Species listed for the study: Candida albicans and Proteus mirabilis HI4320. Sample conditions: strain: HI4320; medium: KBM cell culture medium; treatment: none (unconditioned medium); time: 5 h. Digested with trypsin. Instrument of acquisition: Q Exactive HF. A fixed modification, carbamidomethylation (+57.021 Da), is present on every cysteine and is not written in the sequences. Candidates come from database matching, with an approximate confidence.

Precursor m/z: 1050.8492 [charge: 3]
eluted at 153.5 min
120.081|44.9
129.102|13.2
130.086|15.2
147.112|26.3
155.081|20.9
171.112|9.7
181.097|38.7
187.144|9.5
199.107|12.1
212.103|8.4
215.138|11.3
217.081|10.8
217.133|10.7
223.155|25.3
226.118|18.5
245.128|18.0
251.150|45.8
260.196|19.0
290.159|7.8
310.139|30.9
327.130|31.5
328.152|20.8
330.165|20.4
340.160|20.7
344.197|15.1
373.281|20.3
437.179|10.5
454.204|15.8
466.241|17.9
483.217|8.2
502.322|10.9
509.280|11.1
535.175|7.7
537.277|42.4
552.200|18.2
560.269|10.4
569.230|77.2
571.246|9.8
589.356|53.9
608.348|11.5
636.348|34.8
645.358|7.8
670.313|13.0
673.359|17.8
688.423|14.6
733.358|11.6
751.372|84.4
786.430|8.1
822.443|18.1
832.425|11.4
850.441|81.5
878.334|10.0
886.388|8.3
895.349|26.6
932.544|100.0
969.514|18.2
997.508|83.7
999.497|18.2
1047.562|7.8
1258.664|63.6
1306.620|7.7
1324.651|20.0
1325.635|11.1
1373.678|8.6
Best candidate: HLSGAAVDVFPTEPGANNDPNDPFVSELIK (almost certain)
Molecular formula: C140H212N36O47
Error: -1.5 ppm
Intensity explained: 88%
Backbone bonds with an ion: 17 of 29
Observed mass: 3149.526 Da
Peak annotations: 120.081 -> imm. F, 129.102 -> y(1)-H2O+, 130.086 -> y(1)-NH3+, 147.112 -> y(1)+, 155.081 -> internal-PG, 171.112 -> internal-AV, 181.097 -> internal-PT-H2O, 187.144 -> y(3)++, 199.107 -> internal-PT, 212.103 -> internal-PN, 217.081 -> internal-SE, 217.133 -> internal-FP-CO, 223.155 -> a(2)+, 226.118 -> internal-PGA, 245.128 -> internal-FP, 251.150 -> b(2)+, 260.196 -> y(2)+, 310.139 -> internal-PTE-H2O, 327.130 -> internal-NDP, 328.152 -> internal-PTE, 330.165 -> internal-SEL, 340.160 -> internal-PGAN, 344.197 -> internal-VFP, 373.281 -> y(3)+, 454.204 -> internal-PGANN, 466.241 -> b(5)+, 502.322 -> y(4)+, 509.280 -> a(6)+, 537.277 -> b(6)+, 560.269 -> internal-PFVSE, 569.230 -> internal-PGANND, 571.246 -> internal-PNDPF, 589.356 -> y(5)+, 608.348 -> a(7)+, 636.348 -> b(7)+, 673.359 -> internal-PFVSEL, 688.423 -> y(6)+, 733.358 -> b(8)-H2O+, 751.372 -> b(8)+, 822.443 -> a(9)+, 832.425 -> b(9)-H2O+, 850.441 -> b(9)+, 932.544 -> y(8)+, 969.514 -> a(10)+, 997.508 -> b(10)+, 1047.562 -> y(9)+, 1258.664 -> y(11)+, 1324.651 -> b(13)+